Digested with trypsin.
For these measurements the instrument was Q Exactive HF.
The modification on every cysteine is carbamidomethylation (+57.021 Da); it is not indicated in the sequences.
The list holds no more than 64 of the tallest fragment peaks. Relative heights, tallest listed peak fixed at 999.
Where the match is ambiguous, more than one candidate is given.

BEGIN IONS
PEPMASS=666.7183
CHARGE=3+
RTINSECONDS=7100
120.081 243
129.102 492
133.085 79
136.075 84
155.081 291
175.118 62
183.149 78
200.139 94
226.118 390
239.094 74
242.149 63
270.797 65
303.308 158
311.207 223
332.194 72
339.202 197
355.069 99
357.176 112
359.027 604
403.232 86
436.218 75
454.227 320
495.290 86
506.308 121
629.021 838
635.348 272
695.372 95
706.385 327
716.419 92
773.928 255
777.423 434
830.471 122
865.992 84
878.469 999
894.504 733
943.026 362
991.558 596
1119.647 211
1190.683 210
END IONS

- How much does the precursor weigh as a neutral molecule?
  1997.133 Da, obtained as 3 × (m/z − 1.00728).

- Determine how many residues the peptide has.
  Peptide length = 19 residues.

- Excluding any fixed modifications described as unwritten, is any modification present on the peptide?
  No, there is none to report.

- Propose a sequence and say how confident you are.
  IPGAIDLQAKLTAAEALFR (almost certain, 99%)

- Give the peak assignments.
  imm. F 120.081
PG internal 155.081
y(1) 175.118
a(2) 183.149
AK internal 200.139
PGA internal 226.118
LQ internal 242.149
a(4) 311.207
ALF internal 332.194
b(4) 339.202
DLQ internal 357.176
PGAID internal 454.227
b(10)-H2O^2 495.290
y(4) 506.308
y(18)^3 629.021
y(5) 635.348
y(6) 706.385
y(13)^2 716.419
y(14)^2 773.928
y(7) 777.423
y(15)^2 830.471
y(16)^2 865.992
y(8) 878.469
y(17)^2 894.504
y(18)^2 943.026
y(9) 991.558
y(10) 1119.647
y(11) 1190.683